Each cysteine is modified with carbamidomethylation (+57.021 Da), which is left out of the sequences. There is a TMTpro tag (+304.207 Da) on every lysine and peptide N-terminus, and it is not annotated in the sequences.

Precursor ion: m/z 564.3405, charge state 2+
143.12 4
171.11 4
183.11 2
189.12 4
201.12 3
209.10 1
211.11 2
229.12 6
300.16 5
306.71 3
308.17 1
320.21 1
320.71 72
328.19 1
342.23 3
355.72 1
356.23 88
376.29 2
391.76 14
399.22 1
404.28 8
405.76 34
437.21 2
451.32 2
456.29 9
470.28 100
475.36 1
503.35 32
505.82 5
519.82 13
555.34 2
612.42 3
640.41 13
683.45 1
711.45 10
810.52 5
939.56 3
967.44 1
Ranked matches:
#1 VVHAVEVA (confident)
Molecular formula: C45[13C]7H87N11[15N]2O14; Explained intensity: 74%; Observed mass: 1126.666 Da; Cleavage: one end was not made by the enzyme
Fragment assignments:
- y2-H2O, 171.11
- y2, 189.12
- internal VE-CO, 201.12
- internal HA, 209.10
- internal VE-H2O, 211.11
- internal VE, 229.12
- y3-H2O, 300.16
- internal VHA, 308.17
- internal VEV, 328.19
- b4^2+, 356.23
- a1, 376.29
- y4-H2O, 399.22
- b1, 404.28
- b5^2+, 405.76
- internal HAVE, 437.21
- b6^2+, 470.28
- a2, 475.36
- b2, 503.35
- b7^2+, 519.82
- precursor-H2O^2+, 555.34
- a3, 612.42
- b3, 640.41
- a4, 683.45
- b4, 711.45
- b5, 810.52
- b6, 939.56

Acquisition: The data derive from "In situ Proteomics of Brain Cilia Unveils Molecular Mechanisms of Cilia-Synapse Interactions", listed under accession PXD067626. Sample: Mus musculus. Protein cleavage by trypsin. MS/MS fragmentation: HCD.